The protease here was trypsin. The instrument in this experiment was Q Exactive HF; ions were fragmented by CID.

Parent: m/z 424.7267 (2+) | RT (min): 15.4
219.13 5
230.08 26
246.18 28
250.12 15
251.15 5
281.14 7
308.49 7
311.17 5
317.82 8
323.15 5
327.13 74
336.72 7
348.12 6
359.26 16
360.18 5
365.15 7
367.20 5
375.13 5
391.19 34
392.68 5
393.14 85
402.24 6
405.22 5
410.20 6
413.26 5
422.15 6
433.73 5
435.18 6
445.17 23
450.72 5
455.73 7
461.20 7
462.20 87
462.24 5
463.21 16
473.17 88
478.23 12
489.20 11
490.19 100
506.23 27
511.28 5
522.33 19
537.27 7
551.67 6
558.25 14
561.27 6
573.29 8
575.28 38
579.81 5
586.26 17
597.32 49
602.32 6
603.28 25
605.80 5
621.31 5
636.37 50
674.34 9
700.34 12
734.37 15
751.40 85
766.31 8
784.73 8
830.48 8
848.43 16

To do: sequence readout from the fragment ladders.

With m/z 424.7267 and charge 2+, the precursor has a neutral mass of 847.439 Da.

Take water plus a proton (19.018) as the start and read the y series from the C-terminus:
y2 246.18: +227.16 = a mass that would fit K + V
y3 359.26: +113.08 = L/I
y4 522.33: +163.07 = Y
y5 636.37: +114.04 = N
y6 751.40: +115.03 = D
Delta (MH+ - last y): 97.05 = P

With a proton (1.007) as the starting point, the b ladder from the N-terminus reads:
b? 327.13: +326.12 = maybe Y + Y
b? 490.19: +163.06 = Y
b? 603.28: +113.09 = L/I
Final b -> MH+ less water: 227.16 = a mass that would fit A + R, or K + V

These steps get as far as PDNYL[227.16], leaving the gaps open. Read L as L or I.

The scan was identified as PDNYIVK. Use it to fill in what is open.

Gap 227.16 -> VK (227.163)
The whole peptide comes to 847.444 Da, against 847.439 measured.

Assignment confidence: 0.99
Annotation: {"int DN": 230.08, "y2+": 246.18, "b3+": 327.13, "y3+": 359.26, "y6-H2O++": 367.20, "int NYI": 391.19, "int DNY": 393.14, "a4+": 462.20, "b4-NH3+": 473.17, "b4+": 490.19, "int DNYI": 506.23, "y4+": 522.33, "a5+": 575.28, "b5+": 603.28, "y5+": 636.37, "y6-NH3+": 734.37, "y6+": 751.40}